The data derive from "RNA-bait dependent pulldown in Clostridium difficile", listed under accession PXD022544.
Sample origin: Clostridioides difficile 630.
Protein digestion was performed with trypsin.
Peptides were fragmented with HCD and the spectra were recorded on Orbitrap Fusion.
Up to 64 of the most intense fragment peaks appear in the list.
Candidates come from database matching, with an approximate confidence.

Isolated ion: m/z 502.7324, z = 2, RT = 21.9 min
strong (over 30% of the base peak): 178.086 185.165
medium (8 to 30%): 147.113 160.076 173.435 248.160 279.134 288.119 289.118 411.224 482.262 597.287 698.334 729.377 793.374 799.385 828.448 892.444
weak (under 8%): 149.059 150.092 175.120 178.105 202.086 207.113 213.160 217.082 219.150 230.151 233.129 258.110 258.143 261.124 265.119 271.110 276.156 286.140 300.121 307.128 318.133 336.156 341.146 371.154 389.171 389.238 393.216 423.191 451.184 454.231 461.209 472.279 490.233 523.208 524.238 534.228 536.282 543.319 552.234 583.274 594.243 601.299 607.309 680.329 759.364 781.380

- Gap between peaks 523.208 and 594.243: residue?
  The step is 71.035; alanine (A) has residue mass 71.037 and matches it.

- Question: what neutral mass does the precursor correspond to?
  First m/z − 1.00728, then × 2: 1003.450 Da.

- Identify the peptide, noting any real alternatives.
  [Acetyl]-YTTDAYTK, 90%

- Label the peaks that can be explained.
  y1 (147.113), y2 (248.160), y3 (411.224), y4 (482.262), y5 (597.287), y6 (698.334), y7 (799.385), b2 (307.128), b4 (523.208), b5 (594.243), y2-H2O (230.151), y3-H2O (393.216), y6-H2O (680.329), y7-H2O (781.380), b2-H2O (289.118), a1 (178.086), a2 (279.134), int. TD (217.082), int. YT (265.119), int. TDA (288.119), int. AYT (336.156), int. TDAY (451.184)

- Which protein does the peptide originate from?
  Alpha-subunit of electron transfer flavoprotein (etfA1, Q188I8), residues 81 to 88.

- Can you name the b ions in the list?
  b2, b4 and b5.